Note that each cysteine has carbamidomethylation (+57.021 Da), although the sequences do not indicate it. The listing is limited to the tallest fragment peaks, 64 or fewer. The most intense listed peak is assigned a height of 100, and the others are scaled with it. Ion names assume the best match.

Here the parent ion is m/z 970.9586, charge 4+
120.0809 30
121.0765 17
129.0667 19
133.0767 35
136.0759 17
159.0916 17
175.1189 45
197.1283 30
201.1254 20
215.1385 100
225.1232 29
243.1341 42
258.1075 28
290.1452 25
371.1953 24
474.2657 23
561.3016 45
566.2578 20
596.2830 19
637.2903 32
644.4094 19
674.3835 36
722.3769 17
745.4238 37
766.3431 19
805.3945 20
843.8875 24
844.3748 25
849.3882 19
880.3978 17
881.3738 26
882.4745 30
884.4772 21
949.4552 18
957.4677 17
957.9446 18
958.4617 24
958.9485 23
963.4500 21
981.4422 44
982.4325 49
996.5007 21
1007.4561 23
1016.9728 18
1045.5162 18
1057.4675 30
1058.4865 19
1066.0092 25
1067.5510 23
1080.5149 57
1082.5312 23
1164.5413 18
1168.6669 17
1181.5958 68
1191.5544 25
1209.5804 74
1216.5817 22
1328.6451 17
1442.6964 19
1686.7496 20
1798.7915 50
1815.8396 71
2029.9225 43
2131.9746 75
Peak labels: 175.1189 -> y1 +R; 474.2657 -> y4 +GLE; 561.3016 -> y5 +S; 674.3835 -> y6 +L; 745.4238 -> y7 +A; 882.4745 -> y8 +H; 1067.5510 -> y10 +AN; 1181.5958 -> y11 +N; 1328.6451 -> y12 +F; 1442.6964 -> y13 +N; 1686.7496 -> y15 +DE; 843.8875 -> y15(2+); 1815.8396 -> y16 +Q(deam); 957.9446 -> y17(2+) +V; 2029.9225 -> y18 +D; 1066.0092 -> y19(2+) +T; 243.1341 -> b2 +EI; 1209.5804 -> b11; 1798.7915 -> y16-17; 949.4552 -> y17-17(2+); 1057.4675 -> y19-17(2+); 225.1232 -> b2-18; 849.3882 -> b8-18; 1191.5544 -> b11-18; 596.2830 -> b11-18(2+); 215.1385 -> a2; 258.1075 -> GEA internal; 120.0809 -> immonium F
Call: EIGEATEHLTQLEADLTDVQ(deam)DENFNANHALSGLER
Estimated confidence: 0.70
Runners-up: EIGEATEHLTQLEADLTDVQDEN(deam)FNANHALSGLER, 0.20
The peaks do not settle the modification site.
Taxon: Homo sapiens

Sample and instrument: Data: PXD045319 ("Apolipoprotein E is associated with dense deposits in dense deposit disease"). Biological source: Homo sapiens. FFPE kidney sections; glomeruli laser-microdissected, heat-extracted in Tris/zwittergent, reduced (TCEP), alkylated, trypsin/LysC digested; nanoLC C18 80-min gradient, DDA on Orbitrap Exploris 480 or Q Exactive HF. Peptides were generated by digestion with trypsin.